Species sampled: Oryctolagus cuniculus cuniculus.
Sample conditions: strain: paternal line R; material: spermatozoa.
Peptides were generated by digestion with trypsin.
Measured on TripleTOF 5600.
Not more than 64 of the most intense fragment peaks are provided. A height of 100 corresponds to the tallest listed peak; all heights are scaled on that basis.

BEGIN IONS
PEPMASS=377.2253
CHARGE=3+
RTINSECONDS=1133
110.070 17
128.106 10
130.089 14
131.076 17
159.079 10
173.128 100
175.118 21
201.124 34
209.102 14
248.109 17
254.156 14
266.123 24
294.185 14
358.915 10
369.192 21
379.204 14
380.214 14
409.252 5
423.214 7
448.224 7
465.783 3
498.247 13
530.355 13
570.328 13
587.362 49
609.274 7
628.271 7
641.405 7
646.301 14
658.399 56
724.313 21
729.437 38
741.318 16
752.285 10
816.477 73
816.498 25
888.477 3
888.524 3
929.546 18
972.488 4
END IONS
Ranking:
#1 TVISAAGNLKR: 90%
Modified residues: none | Formula: C48H88N16O15 | Error: -6.6 ppm | Share of listed intensity explained: 42% | From protein: Dynein axonemal heavy chain 1 (DNAH1, G1SU35) | Protein positions: 1751-1761 | Residues the ladder does not order: T1-V2, I3-S4, G7-K10
Matched peaks: 173.13 -> a(2) | 175.12 -> y(1) | 201.12 -> b(2) | 294.19 -> y(5)^2 | 587.36 -> y(5) | 658.40 -> y(6) | 729.44 -> y(7) | 929.55 -> y(9)